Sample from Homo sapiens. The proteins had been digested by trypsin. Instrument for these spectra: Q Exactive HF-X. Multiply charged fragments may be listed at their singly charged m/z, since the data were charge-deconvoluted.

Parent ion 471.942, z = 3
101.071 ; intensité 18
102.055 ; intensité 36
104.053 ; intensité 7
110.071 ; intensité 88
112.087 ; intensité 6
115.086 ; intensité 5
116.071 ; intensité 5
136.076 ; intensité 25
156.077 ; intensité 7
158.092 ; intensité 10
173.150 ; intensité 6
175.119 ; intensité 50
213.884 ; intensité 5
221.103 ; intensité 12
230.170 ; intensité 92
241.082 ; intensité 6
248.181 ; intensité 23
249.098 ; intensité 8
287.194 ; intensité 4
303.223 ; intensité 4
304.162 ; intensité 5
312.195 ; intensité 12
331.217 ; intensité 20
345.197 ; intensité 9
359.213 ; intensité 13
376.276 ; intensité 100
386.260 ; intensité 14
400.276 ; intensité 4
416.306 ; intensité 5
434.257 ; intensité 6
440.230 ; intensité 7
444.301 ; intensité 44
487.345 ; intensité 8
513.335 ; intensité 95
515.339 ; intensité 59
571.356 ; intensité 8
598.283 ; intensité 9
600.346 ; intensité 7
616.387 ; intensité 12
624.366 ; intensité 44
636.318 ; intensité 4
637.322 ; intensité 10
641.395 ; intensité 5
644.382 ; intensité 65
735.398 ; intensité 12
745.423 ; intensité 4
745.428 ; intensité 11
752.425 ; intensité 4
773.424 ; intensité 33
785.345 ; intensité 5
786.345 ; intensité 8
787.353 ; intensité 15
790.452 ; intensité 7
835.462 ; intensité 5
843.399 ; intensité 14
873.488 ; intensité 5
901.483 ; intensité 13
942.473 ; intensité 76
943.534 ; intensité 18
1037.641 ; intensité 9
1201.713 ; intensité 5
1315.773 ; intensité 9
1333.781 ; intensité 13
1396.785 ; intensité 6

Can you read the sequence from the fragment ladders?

Precursor: m/z 471.942; charge: 3+; neutral mass: 1412.804 Da.

Series: y; read from: C-terminus; start: water plus a proton (19.018):
y1 376.276: +357.258 = K(+229.16)
y2 513.335: +137.059 = H
y3 641.395: +128.060 = Q
From the final y ion to the full peptide (MH+): 772.42 = a gap that this step does not resolve

b-ion series, N-terminus onward, starting at 1.007 (a proton):
b1 331.217: +330.210 = T with the terminal +229.16
b2 444.301: +113.084 = L/I
b3 515.339: +71.038 = A
b4 644.382: +129.043 = E
b5 773.424: +129.042 = E
b6 901.483: +128.059 = Q
What is left from the last b ion to MH+ less water: 494.32 = a gap, perhaps H + K(+229.16)

Calculated mass 1412.803 Da; matched peptide [+229.1629]-TLAEEQHK[+229.1629]. The ladders do not distinguish L from I.

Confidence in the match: secure
Fragment ions: 101.071 is immonium Q | 102.055 is immonium E | 110.071 is immonium H | 230.170 is cleaved tag | 303.223 is a1 | 331.217 is b1 | 376.276 is y1 | 416.306 is a2 | 444.301 is b2 | 487.345 is a3 | 513.335 is y2 | 515.339 is b3 | 616.387 is a4 | 624.366 is y3-NH3 | 641.395 is y3 | 644.382 is b4 | 745.428 is a5 | 752.425 is y4-H2O | 773.424 is b5 | 873.488 is a6 | 901.483 is b6